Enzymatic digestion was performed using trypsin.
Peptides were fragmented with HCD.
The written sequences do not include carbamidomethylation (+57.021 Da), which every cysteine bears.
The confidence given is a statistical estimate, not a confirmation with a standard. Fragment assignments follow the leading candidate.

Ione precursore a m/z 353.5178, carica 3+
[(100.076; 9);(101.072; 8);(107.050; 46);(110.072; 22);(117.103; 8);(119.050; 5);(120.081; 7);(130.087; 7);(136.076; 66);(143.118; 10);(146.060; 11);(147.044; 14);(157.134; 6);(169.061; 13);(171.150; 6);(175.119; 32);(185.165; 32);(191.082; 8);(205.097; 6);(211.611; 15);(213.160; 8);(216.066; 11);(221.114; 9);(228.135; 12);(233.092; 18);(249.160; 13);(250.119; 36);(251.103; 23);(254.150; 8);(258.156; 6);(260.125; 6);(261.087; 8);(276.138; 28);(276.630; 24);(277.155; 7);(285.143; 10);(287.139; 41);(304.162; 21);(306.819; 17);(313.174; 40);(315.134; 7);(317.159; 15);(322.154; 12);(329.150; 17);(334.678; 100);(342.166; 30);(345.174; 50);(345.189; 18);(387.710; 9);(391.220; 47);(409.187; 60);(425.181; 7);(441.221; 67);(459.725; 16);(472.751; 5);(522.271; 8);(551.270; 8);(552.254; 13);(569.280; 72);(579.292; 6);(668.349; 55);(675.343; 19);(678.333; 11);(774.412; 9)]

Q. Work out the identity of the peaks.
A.
y5²⁺ 334.678
y4 569.280
y3 441.221
immonium Y 136.076
y5 668.349
y6²⁺ 391.220
a2 250.119
y1 175.119
int(LV-CO) 185.165
y4-H2O²⁺ 276.138
y4-NH3²⁺ 276.630
immonium H 110.072
y2 304.162
int(YL-CO) 249.160
y4-NH3 552.254
int(VQ) 228.135
y4²⁺ 285.143
y3²⁺ 221.114
y4-H2O 551.270
int(LV) 213.160
immonium Q 101.072
b2-NH3 261.087
int(YL) 277.155
y7²⁺ 472.751

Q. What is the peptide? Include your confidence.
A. NYLVQHER
Conf.: 99%

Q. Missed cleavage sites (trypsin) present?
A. No missed cleavages.